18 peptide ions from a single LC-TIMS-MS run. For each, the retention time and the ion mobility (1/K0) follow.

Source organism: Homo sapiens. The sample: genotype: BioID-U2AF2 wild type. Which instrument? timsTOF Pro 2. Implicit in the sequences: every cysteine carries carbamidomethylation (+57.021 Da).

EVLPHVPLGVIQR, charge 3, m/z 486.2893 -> 1/K0 0.798, RT 69.5 min
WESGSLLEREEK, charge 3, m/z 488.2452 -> 1/K0 0.861, RT 47.2 min
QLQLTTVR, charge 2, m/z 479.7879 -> 1/K0 0.865, RT 39.2 min
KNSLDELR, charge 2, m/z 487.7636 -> 1/K0 0.882, RT 47.6 min
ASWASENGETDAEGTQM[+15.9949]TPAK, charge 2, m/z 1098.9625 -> 1/K0 1.199, RT 41.4 min
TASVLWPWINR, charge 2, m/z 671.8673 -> 1/K0 0.974, RT 86.1 min
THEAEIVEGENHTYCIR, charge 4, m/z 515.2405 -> 1/K0 0.855, RT 43.7 min
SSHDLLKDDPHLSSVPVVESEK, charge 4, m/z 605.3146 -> 1/K0 0.916, RT 57.3 min
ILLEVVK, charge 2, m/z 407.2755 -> 1/K0 0.802, RT 60.1 min
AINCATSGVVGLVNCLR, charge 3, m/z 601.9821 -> 1/K0 0.928, RT 79.8 min
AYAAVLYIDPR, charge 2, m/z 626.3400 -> 1/K0 1.014, RT 69.1 min
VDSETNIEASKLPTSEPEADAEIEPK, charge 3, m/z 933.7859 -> 1/K0 1.084, RT 61.4 min
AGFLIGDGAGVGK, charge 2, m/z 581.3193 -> 1/K0 0.929, RT 61.5 min
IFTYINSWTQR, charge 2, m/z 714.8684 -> 1/K0 1.022, RT 71.9 min
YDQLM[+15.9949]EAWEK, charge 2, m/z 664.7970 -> 1/K0 0.985, RT 54.8 min
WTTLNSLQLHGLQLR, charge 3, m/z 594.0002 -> 1/K0 0.892, RT 77.4 min
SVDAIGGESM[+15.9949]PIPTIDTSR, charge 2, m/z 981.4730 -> 1/K0 1.152, RT 65.7 min
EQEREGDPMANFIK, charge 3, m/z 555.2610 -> 1/K0 0.834, RT 57.5 min